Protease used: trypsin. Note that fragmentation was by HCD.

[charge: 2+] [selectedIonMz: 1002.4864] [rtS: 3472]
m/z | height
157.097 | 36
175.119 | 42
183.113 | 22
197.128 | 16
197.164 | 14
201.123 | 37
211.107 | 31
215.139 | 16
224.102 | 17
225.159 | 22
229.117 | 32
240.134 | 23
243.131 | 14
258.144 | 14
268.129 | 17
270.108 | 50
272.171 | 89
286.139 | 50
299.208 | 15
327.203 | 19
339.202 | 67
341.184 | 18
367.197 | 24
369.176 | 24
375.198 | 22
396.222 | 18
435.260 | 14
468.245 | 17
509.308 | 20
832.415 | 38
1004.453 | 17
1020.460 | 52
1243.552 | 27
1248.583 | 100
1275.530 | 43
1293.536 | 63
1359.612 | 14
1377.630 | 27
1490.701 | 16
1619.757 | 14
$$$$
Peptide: EVGVEIEPFGDLNTEAER (prob. 0.99)
Mods: none; Formula: C86H134N22O33; Monoisotopic mass: 2002.9484 Da; Mass error: +4.9 ppm; Cleavages seen: 10 of 17; Measured neutral mass: 2002.958 Da
Interpreted peaks: 157.097 (int. VG); 175.119 (y1); 201.123 (a2); 211.107 (b2-H2O); 229.117 (b2); 258.144 (a3); 268.129 (b3-H2O); 286.139 (b3); 367.197 (b4-H2O); 375.198 (y3); 832.415 (y7); 1004.453 (y9); 1248.583 (y11); 1359.612 (y12-H2O); 1377.630 (y12); 1490.701 (y13); 1619.757 (y14)